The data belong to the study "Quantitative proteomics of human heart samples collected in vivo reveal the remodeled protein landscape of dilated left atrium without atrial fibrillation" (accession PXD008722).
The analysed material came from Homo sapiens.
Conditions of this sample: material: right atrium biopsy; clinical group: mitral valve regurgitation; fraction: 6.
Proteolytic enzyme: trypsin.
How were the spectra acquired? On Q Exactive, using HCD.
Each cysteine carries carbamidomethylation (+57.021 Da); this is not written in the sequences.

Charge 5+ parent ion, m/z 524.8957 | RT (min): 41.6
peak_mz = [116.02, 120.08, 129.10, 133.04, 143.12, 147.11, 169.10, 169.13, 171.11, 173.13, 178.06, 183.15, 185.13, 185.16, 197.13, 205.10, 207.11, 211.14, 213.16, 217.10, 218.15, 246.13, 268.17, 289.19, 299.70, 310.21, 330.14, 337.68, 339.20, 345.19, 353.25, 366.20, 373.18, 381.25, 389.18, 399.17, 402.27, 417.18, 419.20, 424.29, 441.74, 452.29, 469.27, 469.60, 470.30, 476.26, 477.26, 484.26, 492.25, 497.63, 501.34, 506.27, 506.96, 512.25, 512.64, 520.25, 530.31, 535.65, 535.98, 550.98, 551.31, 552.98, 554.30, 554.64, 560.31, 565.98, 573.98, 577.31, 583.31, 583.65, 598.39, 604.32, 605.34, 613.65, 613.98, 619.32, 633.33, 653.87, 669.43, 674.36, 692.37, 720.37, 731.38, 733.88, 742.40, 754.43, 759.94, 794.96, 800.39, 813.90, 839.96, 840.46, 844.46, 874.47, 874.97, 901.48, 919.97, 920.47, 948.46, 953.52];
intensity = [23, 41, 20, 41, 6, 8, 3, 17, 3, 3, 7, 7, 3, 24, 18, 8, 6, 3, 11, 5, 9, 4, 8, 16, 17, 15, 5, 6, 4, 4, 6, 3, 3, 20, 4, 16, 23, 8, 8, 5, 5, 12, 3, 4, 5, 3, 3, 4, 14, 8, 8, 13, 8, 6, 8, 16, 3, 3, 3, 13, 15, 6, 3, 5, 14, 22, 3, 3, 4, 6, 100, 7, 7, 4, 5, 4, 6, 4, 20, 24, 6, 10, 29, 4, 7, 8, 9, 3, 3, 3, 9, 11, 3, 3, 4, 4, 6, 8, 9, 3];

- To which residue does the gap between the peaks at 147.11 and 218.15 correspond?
  It works out to 71.04, which fits alanine (A) (residue mass 71.04).

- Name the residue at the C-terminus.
  Lysine [K].

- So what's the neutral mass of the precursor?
  2619.442 Da = 5 × (m/z − 1.00728).

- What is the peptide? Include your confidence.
  VLKEFHQAGKPIGLCCIAPVLAAK (secure)

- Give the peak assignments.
  y1 at 147.11, y2 at 218.15, y3 at 289.19, y4 at 402.27, y5 at 501.34, y6 at 598.39, y6++ at 299.70, y7 at 669.43, b2 at 213.16, b4 at 470.30, b6 at 754.43, b7++ at 441.74, b8 at 953.52, b8++ at 477.26, b13+++ at 469.27, b14++ at 759.94, b14+++ at 506.96, b15++ at 839.96, b15+++ at 560.31, b16++ at 919.97, b16+++ at 613.65, y1-H2O at 129.10, b4-H2O at 452.29, a2 at 185.16, internal PIG at 268.17, internal PVL at 310.21, internal PIGL at 381.25, imm(F) at 120.08, imm(C(cam)) at 133.04, b13+++ iso1 at 469.60, b16+++ iso1 at 613.98, b15++ iso1 at 840.46, b16++ iso1 at 920.47

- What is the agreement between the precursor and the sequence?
  The m/z should be 524.8951 in theory, so the error is +1.1 ppm.

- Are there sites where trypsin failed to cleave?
  1, C-terminal to K3.

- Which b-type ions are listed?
  b2, b4, b6, b7, b8, b13, b14, b15 and b16.